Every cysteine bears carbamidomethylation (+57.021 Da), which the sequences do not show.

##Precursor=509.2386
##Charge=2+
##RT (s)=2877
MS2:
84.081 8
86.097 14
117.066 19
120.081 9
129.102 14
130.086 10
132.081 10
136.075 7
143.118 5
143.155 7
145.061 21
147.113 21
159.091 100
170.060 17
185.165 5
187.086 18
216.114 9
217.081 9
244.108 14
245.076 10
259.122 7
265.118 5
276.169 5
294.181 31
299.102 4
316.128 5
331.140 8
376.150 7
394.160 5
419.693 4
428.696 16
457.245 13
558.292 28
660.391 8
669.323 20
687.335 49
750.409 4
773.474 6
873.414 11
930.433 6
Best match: SGWETYFK 0.99
Molecular formula: C49H64N10O14 | Theoretical neutral mass: 1016.4603 Da | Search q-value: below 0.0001 | Protein match: Glucose-methanol-choline oxidoreductase N-terminal domain-containing protein (SMACR_06860, A0A8S8Z9Q7) | Location: 382-389 | Measured neutral mass: 1016.463 Da | Residues the ladder does not order: none
Peak identities: 84.08: Imm-K-NH3; 117.07: a2; 120.08: Imm-F; 129.10: y1-H2O; 130.09: y1-NH3; 136.08: Imm-Y; 145.06: b2; 147.11: y1; 159.09: Imm-W; 216.11: internal GW-CO; 244.11: internal GW; 265.12: internal TY; 276.17: y2-H2O; 294.18: y2; 316.13: internal WE; 331.14: b3; 376.15: internal ETY-H2O; 394.16: internal ETY; 428.70: y6-NH3 2+; 457.25: y3; 558.29: y4; 669.32: y5-H2O; 687.34: y5; 873.41: y6; 930.43: y7

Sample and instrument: Species sampled: Sordaria macrospora. Sample conditions: strain: R19027 (wild type); genotype: wild type; genome: PRJNA391581; material: mycelium; time: 7 days; medium: BMM liquid medium; method: trypsin digestion, pH 8. Peptides were produced with trypsin as the protease.